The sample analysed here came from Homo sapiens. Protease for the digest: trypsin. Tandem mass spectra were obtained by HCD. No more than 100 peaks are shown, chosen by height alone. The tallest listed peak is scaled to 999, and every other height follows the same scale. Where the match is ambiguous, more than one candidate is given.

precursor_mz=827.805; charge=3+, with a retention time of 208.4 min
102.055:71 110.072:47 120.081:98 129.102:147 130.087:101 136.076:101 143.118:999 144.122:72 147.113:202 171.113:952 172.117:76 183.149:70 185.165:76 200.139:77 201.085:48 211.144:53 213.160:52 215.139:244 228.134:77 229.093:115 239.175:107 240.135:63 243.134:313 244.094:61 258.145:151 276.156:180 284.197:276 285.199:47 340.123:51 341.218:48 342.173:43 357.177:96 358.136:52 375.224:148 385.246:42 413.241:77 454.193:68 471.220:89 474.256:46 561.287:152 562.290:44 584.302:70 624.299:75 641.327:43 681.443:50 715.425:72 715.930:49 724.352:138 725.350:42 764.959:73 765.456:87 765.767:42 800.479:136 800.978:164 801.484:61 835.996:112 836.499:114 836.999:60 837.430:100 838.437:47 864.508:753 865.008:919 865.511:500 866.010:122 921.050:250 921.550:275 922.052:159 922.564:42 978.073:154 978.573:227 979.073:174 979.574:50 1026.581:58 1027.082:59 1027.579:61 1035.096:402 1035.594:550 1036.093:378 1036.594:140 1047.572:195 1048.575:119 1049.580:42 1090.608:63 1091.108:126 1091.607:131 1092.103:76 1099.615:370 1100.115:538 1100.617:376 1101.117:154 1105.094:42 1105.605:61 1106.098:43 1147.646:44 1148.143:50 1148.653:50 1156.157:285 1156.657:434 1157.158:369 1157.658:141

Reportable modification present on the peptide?
No, none.

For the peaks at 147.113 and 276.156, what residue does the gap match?
The match is glutamate (E): gap 129.043, residue mass 129.043.

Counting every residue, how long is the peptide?
Peptide length = 23 residues.

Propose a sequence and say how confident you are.
AVLENNLGAAVLRIPILYGEVEK (prob. 99%)

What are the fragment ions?
a2 (143.118), b2 (171.113), y16++ isotope (865.008), y16++ (864.508), y19++ isotope (1035.594), y20++ isotope (1100.115), y16++ 2nd isotope (865.511), y21++ isotope (1156.657), y19++ (1035.096), y19++ 2nd isotope (1036.093), y20++ 2nd isotope (1100.617), y20++ (1099.615), y21++ 2nd isotope (1157.158), LE internal (243.134), y21++ (1156.157), b3 (284.197), y17++ isotope (921.550), y17++ (921.050), LE-CO internal (215.139), y18++ isotope (978.573), y1 (147.113), y9 (1047.572), y2 (276.156), y18++ 2nd isotope (979.073), y14++ isotope (800.978), y17++ 2nd isotope (922.052), y18++ (978.073), y20++ 3rd isotope (1101.117), y5 (561.287), y2-H2O (258.145), y3 (375.224), y1-H2O (129.102), y21++ 3rd isotope (1157.658), y19++ 3rd isotope (1036.594), y6 (724.352), y14++ (800.479), y20-NH3++ isotope (1091.607), y20-NH3++ (1091.108), y16++ 3rd isotope (866.010), y9 isotope (1048.575), NN internal (229.093), y15++ isotope (836.499), y15++ (835.996), Y immonium (136.076), y1-NH3 (130.087), y7 (837.430), LEN internal (357.177), LENN internal (471.220), y13++ isotope (765.456), NL-CO internal (200.139), NL internal (228.134), b4 (413.241), b2 isotope (172.117), y20-NH3++ 2nd isotope (1092.103), VL-CO internal (185.165), b6-NH3 (624.299), y13++ (764.959), y12++ (715.425), a2 isotope (144.122), E immonium (102.055), IP-CO internal (183.149), y20-H2O++ (1090.608), EN internal (244.094), y14++ 2nd isotope (801.484), y19-NH3++ 2nd isotope (1027.579), y15++ 2nd isotope (836.999), y19-NH3++ isotope (1027.082), y19-NH3++ (1026.581), IP internal (211.144), ENN internal (358.136), VL internal (213.160), ENN-H2O internal (340.123), y18++ 3rd isotope (979.574), b12-H2O isotope (1148.653), y12++ isotope (715.930), y7 isotope (838.437), b3 isotope (285.199), b12-H2O (1147.646), y5 isotope (562.290), b6 (641.327), y9 2nd isotope (1049.580), y6 isotope (725.350), a4 (385.246)

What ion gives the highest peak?
What appears at m/z 143.118 is a2, namely the first 2 residues (AV), charge 1+, minus CO.

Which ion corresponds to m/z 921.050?
m/z 921.050: y17++, the last 17 residues (LGAAVLRIPILYGEVEK), charge 2+.

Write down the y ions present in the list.
y1, y2, y3, y5, y6, y7, y9, y12, y13, y14, y15, y16, y17, y18, y19, y20 and y21.